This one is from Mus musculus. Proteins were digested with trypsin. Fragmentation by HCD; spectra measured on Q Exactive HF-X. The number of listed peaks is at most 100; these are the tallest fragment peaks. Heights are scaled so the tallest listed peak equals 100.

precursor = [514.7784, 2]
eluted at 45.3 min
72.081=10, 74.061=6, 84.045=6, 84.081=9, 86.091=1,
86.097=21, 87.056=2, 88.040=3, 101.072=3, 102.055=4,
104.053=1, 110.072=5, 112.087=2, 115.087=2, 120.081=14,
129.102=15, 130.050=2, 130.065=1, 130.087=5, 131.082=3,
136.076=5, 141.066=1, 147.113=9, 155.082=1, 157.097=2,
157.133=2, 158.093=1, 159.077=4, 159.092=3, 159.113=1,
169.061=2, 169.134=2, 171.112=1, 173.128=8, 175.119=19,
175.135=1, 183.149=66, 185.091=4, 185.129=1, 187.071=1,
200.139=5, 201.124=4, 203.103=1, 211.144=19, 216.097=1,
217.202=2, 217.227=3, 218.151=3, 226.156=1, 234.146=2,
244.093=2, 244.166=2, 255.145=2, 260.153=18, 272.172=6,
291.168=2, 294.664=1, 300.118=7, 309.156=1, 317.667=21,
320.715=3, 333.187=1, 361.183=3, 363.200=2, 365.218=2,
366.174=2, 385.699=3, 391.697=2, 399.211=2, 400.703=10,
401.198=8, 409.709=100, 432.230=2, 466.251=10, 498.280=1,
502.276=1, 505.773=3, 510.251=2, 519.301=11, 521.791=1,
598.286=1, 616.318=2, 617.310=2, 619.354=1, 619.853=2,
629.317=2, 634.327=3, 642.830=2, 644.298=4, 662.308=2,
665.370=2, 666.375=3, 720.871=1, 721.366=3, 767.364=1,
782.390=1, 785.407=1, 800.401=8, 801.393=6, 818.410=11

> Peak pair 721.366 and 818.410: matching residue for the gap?
The observed gap, 97.044, agrees with the residue mass of proline (P), 97.053.

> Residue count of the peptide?
It contains 9 residues.

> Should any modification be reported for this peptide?
Modifications to report: none.

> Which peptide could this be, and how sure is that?
PIPSDSTRR, near certain, 99%

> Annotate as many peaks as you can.
175.119 [y(1)] | 519.301 [y(4)] | 260.153 [y(4)²⁺] | 634.327 [y(5)] | 317.667 [y(5)²⁺] | 721.366 [y(6)] | 361.183 [y(6)²⁺] | 818.410 [y(7)] | 409.709 [y(7)²⁺] | 466.251 [y(8)²⁺] | 211.144 [b(2)] | 510.251 [b(5)] | 158.093 [y(1)-NH3] | 502.276 [y(4)-NH3] | 616.318 [y(5)-H2O] | 309.156 [y(5)-NH3²⁺] | 800.401 [y(7)-H2O] | 400.703 [y(7)-H2O²⁺] | 401.198 [y(7)-NH3²⁺] | 183.149 [a(2)] | 505.773 [parent-H2O²⁺] | 157.097 [internal PS-CO] | 185.091 [internal PS] | 300.118 [internal PSD] | 644.298 [internal PSDSTR] | 74.061 [Imm-T] | 86.097 [Imm-L/I] | 88.040 [Imm-D] | 112.087 [Imm-R-NH3]